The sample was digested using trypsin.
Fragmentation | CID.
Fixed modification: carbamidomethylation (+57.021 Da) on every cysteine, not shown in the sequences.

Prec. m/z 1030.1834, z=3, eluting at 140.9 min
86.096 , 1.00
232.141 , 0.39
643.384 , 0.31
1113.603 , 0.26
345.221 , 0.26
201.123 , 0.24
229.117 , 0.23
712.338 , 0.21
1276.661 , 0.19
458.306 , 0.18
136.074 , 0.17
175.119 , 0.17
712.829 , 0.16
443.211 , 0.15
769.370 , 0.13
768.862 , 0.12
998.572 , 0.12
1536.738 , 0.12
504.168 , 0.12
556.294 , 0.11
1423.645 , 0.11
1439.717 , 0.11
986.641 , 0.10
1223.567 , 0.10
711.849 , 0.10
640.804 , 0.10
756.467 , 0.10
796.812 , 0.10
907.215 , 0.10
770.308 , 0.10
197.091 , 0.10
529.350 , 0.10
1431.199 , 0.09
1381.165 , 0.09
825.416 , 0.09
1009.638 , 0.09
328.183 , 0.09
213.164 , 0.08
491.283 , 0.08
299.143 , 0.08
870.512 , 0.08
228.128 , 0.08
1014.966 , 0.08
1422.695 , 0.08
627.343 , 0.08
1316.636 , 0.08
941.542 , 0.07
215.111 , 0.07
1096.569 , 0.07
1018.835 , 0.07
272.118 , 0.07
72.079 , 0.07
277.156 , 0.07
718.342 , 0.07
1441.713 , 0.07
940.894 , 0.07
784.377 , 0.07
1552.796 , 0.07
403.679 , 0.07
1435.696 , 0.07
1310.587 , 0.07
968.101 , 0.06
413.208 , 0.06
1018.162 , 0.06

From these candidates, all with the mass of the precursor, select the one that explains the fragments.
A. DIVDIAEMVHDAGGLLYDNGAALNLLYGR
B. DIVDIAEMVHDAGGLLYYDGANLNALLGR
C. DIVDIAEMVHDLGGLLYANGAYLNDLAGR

Best fit: B
Matched fragment ions of the b and y series: 16 for A, 26 for B and 8 for C.

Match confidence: firm, 99%
Identified fragments: 175.119 = y1; 232.141 = y2; 345.221 = y3; 458.306 = y4; 529.350 = y5; 643.384 = y6; 756.467 = y7; 870.512 = y8; 941.542 = y9; 998.572 = y10; 1113.603 = y11; 1276.661 = y12; 1439.717 = y13; 1552.796 = y14; 1381.165 = y26 2+; 229.117 = b2; 328.183 = b3; 443.211 = b4; 556.294 = b5; 627.343 = b6; 1423.645 = b14; 712.338 = b14 2+; 1536.738 = b15; 768.862 = b15 2+; 825.416 = b16 2+; 1223.567 = b23 2+; 215.111 = y2-NH3; 491.283 = y10-NH3 2+; 1096.569 = y11-NH3; 1422.695 = y13-NH3; 711.849 = y13-NH3 2+; 201.123 = a2; 72.079 = Imm-V; 86.096 = Imm-L/I; 136.074 = Imm-Y; 769.370 = b15 2+ 13C